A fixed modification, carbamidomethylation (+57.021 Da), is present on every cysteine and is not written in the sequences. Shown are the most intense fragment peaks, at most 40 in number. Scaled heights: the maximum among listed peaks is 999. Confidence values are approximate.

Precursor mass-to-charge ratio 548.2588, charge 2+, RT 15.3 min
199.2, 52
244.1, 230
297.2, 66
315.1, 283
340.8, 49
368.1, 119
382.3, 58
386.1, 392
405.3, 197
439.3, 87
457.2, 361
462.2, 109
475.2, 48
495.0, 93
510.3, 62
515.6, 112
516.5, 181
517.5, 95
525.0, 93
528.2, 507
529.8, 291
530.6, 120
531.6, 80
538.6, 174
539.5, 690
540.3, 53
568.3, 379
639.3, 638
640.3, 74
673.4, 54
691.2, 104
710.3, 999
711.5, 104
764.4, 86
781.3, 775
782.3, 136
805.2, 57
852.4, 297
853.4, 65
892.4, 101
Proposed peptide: DGAAAAAYNSGK, high
Chemical formula: C45H70N14O18 | Precursor mass error: +3.5 ppm | Share of listed intensity explained: 82% | Source protein: Aminopeptidase, putative (Tb11.02.4440, Q385B0) | Taxon: Trypanosoma brucei | Order not shown by the fragments: D1-G2, G11-K12
Labelled peaks: 710.3 [y7]; 781.3 [y8]; 539.5 [precursor-H2O^2+]; 639.3 [y6]; 528.2 [b7]; 386.1 [b5]; 568.3 [y5]; 457.2 [b6]; 852.4 [y9]; 315.1 [b4]; 244.1 [b3]; 405.3 [y4]; 782.3 [y8 isotope]; 368.1 [b5-H2O]; 462.2 [y10^2+]; 711.5 [y7 isotope]; 691.2 [b8]; 892.4 [b10]; 764.4 [y8-NH3]; 640.3 [y6 isotope]; 297.2 [b4-H2O]; 853.4 [y9 isotope]; 510.3 [b7-H2O]; 382.3 [y8-H2O^2+]; 805.2 [b9]; 673.4 [b8-H2O]

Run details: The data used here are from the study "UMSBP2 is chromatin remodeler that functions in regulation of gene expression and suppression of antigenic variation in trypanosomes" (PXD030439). Sample: Trypanosoma brucei. Experimental condition: material: cell lysate; treatment: affinity pull-down with TbUMSBP2 bait; extract: high-salt eluate, SDS-PAGE gel band, tryptic digest. The digest was prepared with trypsin. Instrument = LTQ Orbitrap; fragmentation = CID. Fragment masses are of low resolution, good to about 0.5 m/z.